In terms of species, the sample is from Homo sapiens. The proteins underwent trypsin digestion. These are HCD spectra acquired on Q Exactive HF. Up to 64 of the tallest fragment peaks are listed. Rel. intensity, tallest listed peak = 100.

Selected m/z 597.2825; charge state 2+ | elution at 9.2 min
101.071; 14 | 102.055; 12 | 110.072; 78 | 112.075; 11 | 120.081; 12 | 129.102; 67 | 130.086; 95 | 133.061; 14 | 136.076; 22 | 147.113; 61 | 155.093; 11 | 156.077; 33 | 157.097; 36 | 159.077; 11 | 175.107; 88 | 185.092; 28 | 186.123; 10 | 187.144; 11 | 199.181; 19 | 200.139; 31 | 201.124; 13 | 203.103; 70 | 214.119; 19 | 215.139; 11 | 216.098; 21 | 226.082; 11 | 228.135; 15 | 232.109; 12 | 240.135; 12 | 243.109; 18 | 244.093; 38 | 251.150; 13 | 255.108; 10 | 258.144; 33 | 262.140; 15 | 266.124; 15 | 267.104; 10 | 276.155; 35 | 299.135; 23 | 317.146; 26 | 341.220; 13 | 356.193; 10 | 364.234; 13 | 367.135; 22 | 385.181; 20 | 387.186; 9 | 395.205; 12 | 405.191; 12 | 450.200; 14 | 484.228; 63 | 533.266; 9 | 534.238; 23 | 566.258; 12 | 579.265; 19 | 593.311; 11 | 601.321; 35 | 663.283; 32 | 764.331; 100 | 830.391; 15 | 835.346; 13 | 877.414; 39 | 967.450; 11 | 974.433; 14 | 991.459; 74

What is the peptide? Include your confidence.
TTNLTEEEEK - firm, 99%

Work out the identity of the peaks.
immonium E = 102.055, y1-H2O = 129.102, y1-NH3 = 130.086, y1 = 147.113, a2 = 175.107, b2-H2O = 185.092, internal-LT-CO = 187.144, internal-NL-CO = 200.139, b2 = 203.103, internal-LT = 215.139, internal-TN = 216.098, internal-NL = 228.135, y2-H2O = 258.144, y2 = 276.155, b3-H2O = 299.135, b3 = 317.146, y3-H2O = 387.186, y4 = 534.238, y5 = 663.283, y6 = 764.331, y7 = 877.414, y8-NH3 = 974.433, y8 = 991.459

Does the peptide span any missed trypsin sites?
Zero missed sites.

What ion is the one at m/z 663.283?
m/z: 663.283 | Ion: y5 | Description: the last 5 residues (EEEEK), charge 1+

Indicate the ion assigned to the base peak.
Peak m/z 764.331 -> y6: the last 6 residues (TEEEEK), charge 1+.

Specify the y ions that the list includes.
y1, y2, y4, y5, y6, y7 and y8.